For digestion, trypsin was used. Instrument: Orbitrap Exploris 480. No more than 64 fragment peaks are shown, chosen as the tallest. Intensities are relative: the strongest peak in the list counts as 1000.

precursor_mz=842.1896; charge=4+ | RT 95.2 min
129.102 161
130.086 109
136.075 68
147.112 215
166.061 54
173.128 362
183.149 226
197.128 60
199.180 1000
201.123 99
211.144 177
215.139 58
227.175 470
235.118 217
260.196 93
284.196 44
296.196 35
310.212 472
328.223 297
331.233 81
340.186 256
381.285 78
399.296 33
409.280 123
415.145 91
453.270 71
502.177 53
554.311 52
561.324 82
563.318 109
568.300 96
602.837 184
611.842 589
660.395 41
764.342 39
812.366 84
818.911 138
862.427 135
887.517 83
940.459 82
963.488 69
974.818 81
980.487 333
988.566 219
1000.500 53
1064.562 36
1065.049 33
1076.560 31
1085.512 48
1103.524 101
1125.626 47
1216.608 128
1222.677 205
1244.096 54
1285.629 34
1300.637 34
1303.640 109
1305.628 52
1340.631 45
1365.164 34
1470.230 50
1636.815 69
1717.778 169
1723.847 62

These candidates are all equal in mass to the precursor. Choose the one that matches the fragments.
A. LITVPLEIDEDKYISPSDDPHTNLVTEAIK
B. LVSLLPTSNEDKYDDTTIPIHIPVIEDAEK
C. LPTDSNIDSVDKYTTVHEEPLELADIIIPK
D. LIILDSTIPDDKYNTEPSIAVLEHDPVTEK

A
b and y ions that find a matching peak: 23 for A, 1 for B, 3 for C and 4 for D.

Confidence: almost certain, 99%
Peak annotations: {"129.102": "y1-18", "130.086": "y1-17", "136.075": "imm. Y", "147.112": "y1", "173.128": "internal-TV-28", "183.149": "internal-PL-28", "197.128": "internal-VP", "199.180": "a2", "201.123": "internal-TV", "211.144": "internal-PL", "215.139": "internal-IT", "227.175": "b2", "235.118": "internal-PH", "260.196": "y2", "310.212": "b3-18", "328.223": "b3", "331.233": "y3", "340.186": "internal-PLE", "409.280": "b4-18", "415.145": "internal-PSDD", "453.270": "internal-PLEI", "554.311": "y10-18^2+", "561.324": "y5", "563.318": "y10^2+", "568.300": "internal-PLEID", "602.837": "y11-18^2+", "611.842": "y11^2+", "660.395": "y6", "818.911": "y15^2+", "862.427": "y16^2+", "887.517": "y8", "980.487": "y26^3+", "988.566": "y9", "1000.500": "y18^2+", "1125.626": "y10", "1222.677": "y11", "1244.096": "y22^2+", "1300.637": "y23^2+", "1365.164": "y24^2+", "1470.230": "y26^2+", "1636.815": "y15", "1723.847": "y16"}